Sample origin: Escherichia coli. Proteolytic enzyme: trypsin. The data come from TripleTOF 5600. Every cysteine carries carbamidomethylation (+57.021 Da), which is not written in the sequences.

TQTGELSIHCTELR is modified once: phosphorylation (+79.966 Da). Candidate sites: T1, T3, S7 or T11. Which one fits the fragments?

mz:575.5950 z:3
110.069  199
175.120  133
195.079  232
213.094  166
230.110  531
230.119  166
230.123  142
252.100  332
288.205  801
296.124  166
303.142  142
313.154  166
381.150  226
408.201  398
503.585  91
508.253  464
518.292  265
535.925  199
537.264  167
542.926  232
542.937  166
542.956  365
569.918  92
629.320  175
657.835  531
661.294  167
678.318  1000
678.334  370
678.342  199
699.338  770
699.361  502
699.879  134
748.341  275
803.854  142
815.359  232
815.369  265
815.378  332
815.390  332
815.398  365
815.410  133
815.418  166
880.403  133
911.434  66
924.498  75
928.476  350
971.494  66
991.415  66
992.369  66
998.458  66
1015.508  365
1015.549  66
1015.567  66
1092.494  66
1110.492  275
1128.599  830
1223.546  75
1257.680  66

The modification sits at T3, so the peptide is TQT(ph)GELSIHCTELR. ion(s): b2 at 230.110 and y12^2+ at 748.341 | fits: T3 | does not fit: T1. Looking at y8^2+ at 508.253, y11^2+ at 657.835 and y9 at 1128.599, the match is with T3, not with S7. ion(s): y11^2+ at 657.835, y5 at 678.318 and y9 at 1128.599 | fits: T3 | does not fit: T11.

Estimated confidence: 95%
Assignments: [(110.07, "imm. H"), (175.12, "y1"), (230.11, "b2"), (288.21, "y2"), (313.15, "b3-H3PO4"), (408.20, "y6^2+"), (508.25, "y8^2+"), (518.29, "y4"), (542.94, "p-H3PO4^3+"), (569.92, "p-NH3^3+"), (629.32, "y10^2+"), (657.84, "y11^2+"), (661.29, "y5-NH3"), (678.32, "y5"), (699.34, "b7-H3PO4"), (699.36, "y12-H3PO4^2+"), (748.34, "y12^2+"), (803.85, "y13-NH3^2+"), (815.38, "y6"), (911.43, "y7-NH3"), (928.48, "y7"), (998.46, "y8-NH3"), (1015.51, "y8"), (1128.60, "y9")]